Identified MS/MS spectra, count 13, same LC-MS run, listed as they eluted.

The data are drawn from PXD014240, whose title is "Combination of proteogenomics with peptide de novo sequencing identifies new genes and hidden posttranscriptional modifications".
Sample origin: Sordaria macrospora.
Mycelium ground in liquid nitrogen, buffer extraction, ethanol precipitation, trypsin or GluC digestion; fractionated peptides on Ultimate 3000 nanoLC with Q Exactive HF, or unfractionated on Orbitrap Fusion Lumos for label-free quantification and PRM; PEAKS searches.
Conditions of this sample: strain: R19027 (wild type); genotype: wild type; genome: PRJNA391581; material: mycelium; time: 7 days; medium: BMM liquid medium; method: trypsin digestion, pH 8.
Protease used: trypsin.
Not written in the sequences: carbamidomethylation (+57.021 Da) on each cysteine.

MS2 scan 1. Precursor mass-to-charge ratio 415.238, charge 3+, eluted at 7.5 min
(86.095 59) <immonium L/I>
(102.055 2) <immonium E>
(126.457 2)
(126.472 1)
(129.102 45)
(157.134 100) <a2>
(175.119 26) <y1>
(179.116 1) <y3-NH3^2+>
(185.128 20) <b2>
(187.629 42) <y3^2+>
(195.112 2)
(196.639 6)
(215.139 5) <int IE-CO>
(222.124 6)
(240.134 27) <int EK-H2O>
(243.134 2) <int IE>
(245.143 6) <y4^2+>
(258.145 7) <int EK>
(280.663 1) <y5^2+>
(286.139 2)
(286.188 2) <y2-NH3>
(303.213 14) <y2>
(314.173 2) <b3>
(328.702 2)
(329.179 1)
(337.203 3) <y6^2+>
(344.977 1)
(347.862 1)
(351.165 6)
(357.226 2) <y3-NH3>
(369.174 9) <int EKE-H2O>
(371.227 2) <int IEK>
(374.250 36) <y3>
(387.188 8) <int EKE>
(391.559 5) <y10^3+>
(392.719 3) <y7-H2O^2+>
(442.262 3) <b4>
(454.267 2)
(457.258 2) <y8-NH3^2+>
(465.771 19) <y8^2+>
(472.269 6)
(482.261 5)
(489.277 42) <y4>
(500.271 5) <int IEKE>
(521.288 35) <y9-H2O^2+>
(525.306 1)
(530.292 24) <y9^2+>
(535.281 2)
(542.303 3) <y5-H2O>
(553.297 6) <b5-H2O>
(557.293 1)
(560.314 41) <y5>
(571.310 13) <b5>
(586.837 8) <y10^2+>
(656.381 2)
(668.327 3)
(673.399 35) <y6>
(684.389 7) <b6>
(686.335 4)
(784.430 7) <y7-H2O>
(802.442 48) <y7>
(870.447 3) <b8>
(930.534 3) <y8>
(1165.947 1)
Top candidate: AIEKELADAKR
Certainty: 0.99
Could also be: none close

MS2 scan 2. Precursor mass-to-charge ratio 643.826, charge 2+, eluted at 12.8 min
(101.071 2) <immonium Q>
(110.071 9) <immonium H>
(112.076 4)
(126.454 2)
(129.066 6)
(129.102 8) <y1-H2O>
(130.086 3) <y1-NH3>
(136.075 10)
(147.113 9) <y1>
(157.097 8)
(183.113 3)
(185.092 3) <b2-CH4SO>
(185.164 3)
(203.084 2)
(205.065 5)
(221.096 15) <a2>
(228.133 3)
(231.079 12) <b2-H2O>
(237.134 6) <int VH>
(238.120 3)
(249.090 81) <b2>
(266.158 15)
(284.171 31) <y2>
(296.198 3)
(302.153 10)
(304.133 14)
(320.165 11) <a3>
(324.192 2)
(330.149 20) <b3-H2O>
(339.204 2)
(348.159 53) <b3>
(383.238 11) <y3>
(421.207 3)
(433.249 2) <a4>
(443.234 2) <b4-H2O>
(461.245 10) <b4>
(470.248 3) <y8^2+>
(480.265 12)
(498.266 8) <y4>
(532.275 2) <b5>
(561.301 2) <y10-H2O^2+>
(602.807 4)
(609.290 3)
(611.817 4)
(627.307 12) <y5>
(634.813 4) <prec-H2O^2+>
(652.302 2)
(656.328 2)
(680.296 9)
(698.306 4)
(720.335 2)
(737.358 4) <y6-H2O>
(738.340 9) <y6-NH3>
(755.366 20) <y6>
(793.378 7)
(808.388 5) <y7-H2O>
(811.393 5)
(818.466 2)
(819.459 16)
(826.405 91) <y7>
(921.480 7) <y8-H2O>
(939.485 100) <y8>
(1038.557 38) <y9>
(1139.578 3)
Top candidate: M[+15.9949]TVIAQEDVHK
Certainty: 0.99
Could also be: none close

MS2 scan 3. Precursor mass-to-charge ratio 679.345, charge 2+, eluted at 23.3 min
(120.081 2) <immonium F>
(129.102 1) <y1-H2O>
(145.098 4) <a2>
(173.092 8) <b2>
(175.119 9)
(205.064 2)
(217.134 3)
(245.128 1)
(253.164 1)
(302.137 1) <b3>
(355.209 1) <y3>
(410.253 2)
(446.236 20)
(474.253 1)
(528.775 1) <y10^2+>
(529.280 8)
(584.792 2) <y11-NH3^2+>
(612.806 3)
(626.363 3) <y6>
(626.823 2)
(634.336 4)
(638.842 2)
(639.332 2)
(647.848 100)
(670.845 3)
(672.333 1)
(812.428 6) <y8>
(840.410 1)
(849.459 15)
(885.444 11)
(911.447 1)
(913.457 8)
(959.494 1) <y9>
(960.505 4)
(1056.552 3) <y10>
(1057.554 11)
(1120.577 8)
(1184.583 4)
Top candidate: TAEPFGEGTLHAK
Certainty: 0.90
Could also be: none close
Likely interfering peptide: GM[+15.9949]LRPGLGDVGDR (2+, m/z 679.85): y1 175.119, b2 205.064, y4 446.236, b4 474.253, y9 885.444, b9 913.457, b12 1184.583

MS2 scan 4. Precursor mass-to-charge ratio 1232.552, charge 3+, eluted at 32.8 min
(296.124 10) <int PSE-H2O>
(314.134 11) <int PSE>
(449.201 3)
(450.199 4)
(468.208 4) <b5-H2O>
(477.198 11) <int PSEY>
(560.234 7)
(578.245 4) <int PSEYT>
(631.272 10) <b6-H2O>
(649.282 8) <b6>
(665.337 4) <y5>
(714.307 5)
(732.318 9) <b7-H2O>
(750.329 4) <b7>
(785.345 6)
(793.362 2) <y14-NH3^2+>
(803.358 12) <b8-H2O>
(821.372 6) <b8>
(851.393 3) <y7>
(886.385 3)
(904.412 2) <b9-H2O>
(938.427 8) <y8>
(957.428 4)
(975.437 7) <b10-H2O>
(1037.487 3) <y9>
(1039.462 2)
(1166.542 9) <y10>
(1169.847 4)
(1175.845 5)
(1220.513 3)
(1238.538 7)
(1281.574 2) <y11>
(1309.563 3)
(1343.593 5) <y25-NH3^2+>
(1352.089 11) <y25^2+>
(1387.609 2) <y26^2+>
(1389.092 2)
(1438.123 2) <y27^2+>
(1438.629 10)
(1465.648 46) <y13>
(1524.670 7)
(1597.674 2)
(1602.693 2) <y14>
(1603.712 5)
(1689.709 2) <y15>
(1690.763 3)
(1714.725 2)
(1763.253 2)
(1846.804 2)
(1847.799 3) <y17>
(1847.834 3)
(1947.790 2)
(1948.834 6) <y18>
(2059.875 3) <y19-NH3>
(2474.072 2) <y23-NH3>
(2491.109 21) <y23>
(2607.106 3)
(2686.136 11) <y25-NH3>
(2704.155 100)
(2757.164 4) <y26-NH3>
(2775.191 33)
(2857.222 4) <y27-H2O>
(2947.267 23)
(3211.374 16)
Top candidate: TAPSEYTATAPDSQAQQTGTSHPSDEVSGEQQYAR
Certainty: 0.90
Could also be: none close

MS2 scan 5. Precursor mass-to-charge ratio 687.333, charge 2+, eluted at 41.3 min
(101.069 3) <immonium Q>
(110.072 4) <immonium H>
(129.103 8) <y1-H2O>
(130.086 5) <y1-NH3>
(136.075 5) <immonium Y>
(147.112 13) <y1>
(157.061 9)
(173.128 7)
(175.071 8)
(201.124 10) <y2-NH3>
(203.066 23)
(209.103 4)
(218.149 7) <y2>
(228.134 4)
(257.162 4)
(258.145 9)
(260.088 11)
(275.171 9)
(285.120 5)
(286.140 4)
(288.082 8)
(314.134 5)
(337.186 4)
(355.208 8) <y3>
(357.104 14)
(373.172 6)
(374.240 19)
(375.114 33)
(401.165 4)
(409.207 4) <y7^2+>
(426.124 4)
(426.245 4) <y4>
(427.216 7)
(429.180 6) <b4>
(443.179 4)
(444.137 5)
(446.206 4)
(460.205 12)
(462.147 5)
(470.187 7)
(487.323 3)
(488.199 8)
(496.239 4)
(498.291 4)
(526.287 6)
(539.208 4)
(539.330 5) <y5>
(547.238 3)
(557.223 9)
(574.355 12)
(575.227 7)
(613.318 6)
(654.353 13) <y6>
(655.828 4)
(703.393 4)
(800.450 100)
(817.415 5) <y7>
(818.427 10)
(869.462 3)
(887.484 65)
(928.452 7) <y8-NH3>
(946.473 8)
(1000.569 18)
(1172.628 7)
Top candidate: [-17.0265]-QIGM[+15.9949]QYDLAHAK
Certainty: 0.90
Could also be: none close
Likely interfering peptide: SDGDLSPESIVQK (2+, m/z 687.84): b2 203.066, b3 260.088, y2 275.171, y3 374.240, b4 375.114, y4 487.323, b5 488.199, y5 574.355, b6 575.227, y6 703.393, y7 800.450, y8 887.484, y9 1000.569

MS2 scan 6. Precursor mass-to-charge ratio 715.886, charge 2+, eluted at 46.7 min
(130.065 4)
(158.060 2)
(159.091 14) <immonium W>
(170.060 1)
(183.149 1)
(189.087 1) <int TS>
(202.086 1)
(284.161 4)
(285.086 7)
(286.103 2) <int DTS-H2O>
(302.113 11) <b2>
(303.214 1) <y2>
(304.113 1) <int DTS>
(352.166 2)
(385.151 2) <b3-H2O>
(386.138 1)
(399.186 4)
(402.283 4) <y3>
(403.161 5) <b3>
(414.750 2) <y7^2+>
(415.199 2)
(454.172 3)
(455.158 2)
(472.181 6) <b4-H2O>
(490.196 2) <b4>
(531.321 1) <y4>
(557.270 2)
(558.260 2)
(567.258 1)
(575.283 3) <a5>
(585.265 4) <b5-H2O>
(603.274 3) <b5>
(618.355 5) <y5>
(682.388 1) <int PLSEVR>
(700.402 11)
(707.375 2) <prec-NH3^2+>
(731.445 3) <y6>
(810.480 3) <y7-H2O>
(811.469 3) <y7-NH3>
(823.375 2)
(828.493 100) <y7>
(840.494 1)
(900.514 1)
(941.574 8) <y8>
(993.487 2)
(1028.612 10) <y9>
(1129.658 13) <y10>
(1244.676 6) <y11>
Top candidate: WDTSLPLSEVRK
Certainty: 0.99
Could also be: none close

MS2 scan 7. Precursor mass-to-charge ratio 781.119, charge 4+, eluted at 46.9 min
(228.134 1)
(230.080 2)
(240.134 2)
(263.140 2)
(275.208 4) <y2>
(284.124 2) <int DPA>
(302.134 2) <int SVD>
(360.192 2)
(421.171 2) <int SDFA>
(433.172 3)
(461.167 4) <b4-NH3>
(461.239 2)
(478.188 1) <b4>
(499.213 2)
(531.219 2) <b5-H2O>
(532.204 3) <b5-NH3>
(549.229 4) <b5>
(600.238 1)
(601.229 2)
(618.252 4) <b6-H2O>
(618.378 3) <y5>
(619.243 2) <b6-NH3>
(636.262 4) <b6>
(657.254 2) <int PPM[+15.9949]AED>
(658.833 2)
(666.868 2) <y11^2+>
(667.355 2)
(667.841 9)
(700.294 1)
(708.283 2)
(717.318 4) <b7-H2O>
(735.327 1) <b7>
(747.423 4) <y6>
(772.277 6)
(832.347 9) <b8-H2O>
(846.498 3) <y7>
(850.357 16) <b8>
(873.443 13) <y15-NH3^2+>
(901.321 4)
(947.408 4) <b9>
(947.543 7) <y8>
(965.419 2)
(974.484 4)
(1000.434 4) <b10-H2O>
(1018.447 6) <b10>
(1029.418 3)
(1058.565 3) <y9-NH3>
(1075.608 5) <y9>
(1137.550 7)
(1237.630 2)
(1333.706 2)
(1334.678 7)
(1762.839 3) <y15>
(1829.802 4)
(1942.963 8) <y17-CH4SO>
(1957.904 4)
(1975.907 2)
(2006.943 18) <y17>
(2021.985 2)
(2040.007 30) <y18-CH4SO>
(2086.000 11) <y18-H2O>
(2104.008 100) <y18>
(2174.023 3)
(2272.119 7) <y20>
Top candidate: QSDFASVDPAPPM[+15.9949]AEDDEKQTVETLEKK
Certainty: 0.99
Could also be: none close

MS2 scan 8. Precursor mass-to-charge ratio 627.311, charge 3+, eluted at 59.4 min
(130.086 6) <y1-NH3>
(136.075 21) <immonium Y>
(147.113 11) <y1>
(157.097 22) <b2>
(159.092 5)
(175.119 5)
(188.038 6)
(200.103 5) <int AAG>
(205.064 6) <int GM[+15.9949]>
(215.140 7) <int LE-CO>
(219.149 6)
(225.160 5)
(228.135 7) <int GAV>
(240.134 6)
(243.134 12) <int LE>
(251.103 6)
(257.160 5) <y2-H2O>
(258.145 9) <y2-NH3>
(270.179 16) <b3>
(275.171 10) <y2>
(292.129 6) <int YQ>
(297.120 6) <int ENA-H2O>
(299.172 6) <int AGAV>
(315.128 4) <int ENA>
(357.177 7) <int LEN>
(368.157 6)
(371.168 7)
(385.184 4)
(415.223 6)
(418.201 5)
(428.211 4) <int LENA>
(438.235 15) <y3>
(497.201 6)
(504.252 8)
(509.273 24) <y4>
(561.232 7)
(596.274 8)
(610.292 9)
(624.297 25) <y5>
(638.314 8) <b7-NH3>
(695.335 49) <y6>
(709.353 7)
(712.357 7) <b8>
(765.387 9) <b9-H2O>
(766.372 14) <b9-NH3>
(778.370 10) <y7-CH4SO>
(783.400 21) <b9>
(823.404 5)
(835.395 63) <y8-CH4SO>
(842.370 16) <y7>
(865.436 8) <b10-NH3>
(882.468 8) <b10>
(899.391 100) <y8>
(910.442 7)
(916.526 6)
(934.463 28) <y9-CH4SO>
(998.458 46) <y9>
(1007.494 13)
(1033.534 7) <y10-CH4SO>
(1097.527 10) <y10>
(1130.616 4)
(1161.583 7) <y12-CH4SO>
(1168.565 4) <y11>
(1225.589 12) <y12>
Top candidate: GVLENAAGAVVGM[+15.9949]ADAYQK
Certainty: 0.99
Could also be: none close

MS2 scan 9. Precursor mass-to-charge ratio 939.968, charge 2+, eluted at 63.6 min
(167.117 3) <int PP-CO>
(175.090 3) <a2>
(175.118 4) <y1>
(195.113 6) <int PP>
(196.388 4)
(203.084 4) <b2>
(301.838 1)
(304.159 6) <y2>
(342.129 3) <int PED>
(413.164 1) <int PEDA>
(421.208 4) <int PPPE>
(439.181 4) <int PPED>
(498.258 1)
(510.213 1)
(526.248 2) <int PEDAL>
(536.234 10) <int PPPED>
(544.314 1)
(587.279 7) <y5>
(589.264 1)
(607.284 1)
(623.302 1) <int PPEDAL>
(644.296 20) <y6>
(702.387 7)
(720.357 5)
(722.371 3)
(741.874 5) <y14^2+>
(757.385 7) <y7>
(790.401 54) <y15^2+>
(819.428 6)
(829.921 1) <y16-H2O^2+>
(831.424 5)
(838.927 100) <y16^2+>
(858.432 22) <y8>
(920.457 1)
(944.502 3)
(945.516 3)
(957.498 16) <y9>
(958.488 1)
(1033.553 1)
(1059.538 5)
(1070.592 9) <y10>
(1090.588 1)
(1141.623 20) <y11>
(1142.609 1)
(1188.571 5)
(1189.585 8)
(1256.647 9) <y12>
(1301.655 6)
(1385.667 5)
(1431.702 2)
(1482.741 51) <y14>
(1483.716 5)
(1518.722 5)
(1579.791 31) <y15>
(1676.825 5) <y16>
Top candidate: AMPPPEDALVTLGPGEER
Certainty: 0.99
Could also be: none close

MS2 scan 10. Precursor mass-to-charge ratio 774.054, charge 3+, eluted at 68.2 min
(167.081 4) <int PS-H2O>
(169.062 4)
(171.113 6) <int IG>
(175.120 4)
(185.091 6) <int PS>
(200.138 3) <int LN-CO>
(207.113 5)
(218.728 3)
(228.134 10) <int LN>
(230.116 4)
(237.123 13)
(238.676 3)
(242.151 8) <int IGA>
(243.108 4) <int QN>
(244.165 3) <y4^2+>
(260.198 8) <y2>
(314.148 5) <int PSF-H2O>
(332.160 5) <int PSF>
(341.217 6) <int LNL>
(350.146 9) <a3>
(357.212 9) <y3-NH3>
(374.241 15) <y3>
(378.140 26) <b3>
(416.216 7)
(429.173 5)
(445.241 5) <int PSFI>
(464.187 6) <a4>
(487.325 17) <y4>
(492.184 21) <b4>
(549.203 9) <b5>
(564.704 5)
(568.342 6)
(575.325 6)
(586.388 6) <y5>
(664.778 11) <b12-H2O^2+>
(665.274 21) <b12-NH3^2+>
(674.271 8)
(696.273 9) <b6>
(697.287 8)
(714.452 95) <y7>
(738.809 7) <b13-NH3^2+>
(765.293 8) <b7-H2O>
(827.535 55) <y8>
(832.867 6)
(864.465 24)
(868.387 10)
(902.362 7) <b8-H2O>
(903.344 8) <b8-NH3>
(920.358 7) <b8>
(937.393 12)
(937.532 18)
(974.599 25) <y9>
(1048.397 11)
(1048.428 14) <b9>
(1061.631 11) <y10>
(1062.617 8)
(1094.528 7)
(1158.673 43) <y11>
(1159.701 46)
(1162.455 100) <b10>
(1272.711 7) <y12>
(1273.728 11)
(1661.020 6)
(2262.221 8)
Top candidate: [-17.0265]-QEHNGFSHQNPSFIGAVLNLK
Certainty: 0.99
Could also be: none close

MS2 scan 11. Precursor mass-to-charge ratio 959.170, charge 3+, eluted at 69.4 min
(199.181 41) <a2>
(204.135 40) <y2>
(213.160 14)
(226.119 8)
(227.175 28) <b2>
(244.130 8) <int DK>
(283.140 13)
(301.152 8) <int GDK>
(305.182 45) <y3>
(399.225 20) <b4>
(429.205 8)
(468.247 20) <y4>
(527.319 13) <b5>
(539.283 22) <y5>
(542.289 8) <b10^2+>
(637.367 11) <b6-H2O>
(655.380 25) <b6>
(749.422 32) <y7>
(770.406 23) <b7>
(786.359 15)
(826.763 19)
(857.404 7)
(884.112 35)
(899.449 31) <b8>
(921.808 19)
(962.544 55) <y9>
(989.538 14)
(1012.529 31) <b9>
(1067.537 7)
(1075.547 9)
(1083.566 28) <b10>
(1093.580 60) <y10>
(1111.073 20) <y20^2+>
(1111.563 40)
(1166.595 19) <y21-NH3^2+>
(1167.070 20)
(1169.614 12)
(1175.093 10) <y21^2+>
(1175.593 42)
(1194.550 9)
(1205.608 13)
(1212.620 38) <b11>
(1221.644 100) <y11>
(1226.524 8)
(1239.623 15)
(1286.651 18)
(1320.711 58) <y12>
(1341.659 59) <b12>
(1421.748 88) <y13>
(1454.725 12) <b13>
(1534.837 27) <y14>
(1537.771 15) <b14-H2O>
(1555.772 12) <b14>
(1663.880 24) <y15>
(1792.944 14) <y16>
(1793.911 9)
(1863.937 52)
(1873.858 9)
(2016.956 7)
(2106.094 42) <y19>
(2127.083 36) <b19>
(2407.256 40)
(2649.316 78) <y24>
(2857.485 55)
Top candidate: LLGDKQDELAEELTVQMGRPIAYTGK
Certainty: 0.99
Could also be: none close

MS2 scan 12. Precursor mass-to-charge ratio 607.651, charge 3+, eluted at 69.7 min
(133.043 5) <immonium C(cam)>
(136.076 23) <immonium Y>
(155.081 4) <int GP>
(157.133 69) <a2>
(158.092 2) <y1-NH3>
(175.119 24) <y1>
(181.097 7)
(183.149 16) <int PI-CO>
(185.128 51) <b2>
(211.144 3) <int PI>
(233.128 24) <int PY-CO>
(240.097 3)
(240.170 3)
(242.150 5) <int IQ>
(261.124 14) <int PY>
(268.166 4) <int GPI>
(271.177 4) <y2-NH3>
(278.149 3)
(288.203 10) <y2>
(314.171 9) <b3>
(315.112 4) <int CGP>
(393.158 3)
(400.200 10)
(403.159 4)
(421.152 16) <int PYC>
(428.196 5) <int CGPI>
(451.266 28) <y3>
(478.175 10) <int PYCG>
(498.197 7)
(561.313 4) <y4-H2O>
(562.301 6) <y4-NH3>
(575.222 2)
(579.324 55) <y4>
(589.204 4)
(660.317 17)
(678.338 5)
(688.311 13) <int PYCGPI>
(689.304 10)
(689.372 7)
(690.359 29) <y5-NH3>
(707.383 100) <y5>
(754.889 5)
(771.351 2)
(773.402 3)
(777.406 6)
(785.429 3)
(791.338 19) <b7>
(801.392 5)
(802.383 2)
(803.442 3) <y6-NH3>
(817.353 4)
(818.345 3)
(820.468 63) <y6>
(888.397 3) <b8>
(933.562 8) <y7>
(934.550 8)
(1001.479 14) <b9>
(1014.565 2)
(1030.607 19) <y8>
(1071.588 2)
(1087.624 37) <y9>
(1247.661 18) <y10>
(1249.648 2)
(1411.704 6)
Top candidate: ALEPYCGPIIQQYIR
Certainty: 0.99
Could also be: none close

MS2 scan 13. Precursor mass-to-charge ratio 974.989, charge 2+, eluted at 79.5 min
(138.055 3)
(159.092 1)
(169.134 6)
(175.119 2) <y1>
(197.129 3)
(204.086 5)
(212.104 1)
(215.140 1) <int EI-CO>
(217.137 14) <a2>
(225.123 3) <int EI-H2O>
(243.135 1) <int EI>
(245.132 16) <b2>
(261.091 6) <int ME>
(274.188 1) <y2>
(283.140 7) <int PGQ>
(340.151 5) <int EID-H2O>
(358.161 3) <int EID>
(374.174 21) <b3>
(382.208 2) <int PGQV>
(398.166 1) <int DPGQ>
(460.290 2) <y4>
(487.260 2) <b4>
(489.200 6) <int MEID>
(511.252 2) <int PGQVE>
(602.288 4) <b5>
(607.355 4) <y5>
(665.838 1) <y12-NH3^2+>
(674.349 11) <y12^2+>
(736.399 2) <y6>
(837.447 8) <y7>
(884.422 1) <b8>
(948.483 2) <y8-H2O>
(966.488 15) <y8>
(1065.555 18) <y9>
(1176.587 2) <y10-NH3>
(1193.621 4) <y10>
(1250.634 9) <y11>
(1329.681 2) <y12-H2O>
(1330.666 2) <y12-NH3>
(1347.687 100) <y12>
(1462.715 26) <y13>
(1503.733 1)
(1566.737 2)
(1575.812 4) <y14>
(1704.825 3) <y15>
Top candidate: IMEIDPGQVETEFSVVR
Certainty: 0.99
Could also be: none close